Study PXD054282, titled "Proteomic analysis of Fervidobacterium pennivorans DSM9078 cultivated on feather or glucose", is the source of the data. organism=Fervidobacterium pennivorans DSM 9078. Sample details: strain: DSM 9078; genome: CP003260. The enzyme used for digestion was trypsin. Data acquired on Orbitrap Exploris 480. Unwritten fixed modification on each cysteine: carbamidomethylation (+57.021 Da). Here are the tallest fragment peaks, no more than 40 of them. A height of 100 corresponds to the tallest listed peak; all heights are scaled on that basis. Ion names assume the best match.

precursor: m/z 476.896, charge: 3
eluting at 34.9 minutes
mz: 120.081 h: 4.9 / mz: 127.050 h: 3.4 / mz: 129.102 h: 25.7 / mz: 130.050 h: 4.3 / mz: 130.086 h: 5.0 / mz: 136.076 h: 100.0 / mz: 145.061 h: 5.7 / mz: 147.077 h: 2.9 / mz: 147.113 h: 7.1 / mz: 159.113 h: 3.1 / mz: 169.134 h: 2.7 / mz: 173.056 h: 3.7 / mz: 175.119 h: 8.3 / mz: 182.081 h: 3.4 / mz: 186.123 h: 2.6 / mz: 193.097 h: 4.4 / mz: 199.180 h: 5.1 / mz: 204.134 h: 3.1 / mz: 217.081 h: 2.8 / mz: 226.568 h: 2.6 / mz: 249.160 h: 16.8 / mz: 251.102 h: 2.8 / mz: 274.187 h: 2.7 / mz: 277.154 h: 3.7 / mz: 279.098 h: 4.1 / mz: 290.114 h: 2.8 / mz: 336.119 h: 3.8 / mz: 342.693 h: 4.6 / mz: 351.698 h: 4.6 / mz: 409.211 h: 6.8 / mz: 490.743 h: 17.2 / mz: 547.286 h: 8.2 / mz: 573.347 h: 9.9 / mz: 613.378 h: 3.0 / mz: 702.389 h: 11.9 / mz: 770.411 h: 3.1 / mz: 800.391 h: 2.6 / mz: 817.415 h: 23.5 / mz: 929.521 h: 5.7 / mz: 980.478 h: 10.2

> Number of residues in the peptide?
Length: 12 residues.

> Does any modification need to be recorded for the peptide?
Nope.

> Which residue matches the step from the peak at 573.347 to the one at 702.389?
The gap amounts to 129.042; the matching residue is glutamate (E) at residue mass 129.043.

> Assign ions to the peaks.
imm Y (136.076) | a2+ (145.061) | b2+ (173.056) | y1+ (175.119) | int YL-CO (249.160) | int YD-CO (251.102) | y2+ (274.187) | int YL (277.154) | int YD (279.098) | b3+ (336.119) | y6-H2O++ (342.693) | y6++ (351.698) | y7++ (409.211) | y8++ (490.743) | y9++ (547.286) | y5+ (573.347) | y6+ (702.389) | y7-NH3+ (800.391) | y7+ (817.415) | y8+ (980.478)

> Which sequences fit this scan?
DGYLYDEGNKVR
Assignment confidence: 99%
Other possibilities: none in contention

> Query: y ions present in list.
y1, y2, y5, y6, y7, y8 and y9.